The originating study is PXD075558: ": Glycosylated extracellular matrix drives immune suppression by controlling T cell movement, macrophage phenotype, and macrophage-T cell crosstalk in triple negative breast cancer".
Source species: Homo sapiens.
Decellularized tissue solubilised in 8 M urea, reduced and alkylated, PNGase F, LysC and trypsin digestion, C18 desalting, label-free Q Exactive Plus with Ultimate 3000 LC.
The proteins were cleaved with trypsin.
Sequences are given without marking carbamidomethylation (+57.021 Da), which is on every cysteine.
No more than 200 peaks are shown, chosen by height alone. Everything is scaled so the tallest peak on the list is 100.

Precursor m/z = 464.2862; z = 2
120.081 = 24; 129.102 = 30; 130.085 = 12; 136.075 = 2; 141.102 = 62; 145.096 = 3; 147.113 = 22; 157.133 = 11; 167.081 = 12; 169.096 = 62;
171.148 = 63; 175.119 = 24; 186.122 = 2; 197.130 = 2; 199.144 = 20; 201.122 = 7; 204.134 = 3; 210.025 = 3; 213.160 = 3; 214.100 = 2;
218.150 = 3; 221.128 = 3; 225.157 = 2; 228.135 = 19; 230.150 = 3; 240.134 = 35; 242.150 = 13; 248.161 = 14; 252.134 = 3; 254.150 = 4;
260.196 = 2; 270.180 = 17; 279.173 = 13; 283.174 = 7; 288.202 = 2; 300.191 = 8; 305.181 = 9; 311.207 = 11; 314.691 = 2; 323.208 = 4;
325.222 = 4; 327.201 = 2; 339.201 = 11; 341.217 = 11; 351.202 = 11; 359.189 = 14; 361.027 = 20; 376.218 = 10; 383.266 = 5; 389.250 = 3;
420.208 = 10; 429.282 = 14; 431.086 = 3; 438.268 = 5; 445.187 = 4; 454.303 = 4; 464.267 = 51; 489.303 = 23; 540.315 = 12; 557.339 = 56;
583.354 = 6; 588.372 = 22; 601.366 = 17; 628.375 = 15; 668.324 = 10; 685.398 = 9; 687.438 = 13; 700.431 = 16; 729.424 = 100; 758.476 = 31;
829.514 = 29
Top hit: PAAVVLQTK isolated at M+1, probability 90%
Observed mass: 926.558 Da (M+1 peak)
Order not shown by the fragments: none
Interpreted peaks:
141.102,a2+
169.096,b2+
240.134,b3+
758.476,y7+
129.102,y1-H2O+
829.514,y8+
489.303,y4+
588.372,y5+
147.113,y1+
270.180,AVV internal
359.189,y3-NH3+
248.161,y2+
242.150,AAV internal
687.438,y6+
130.085,y1-NH3+
339.201,b4+
311.207,a4+
341.217,VLQ internal
376.218,y3+
438.268,b5+
383.266,AVVL internal
230.150,y2-H2O+
Another precursor seems to contribute: VVTAPATIR (2+, m/z 464.28): y1+ 175.119, b2+ 199.144, y2+ 288.202, b3+ 300.191, y3+ 389.250, y5+ 557.339, y6+ 628.375, y7+ 729.424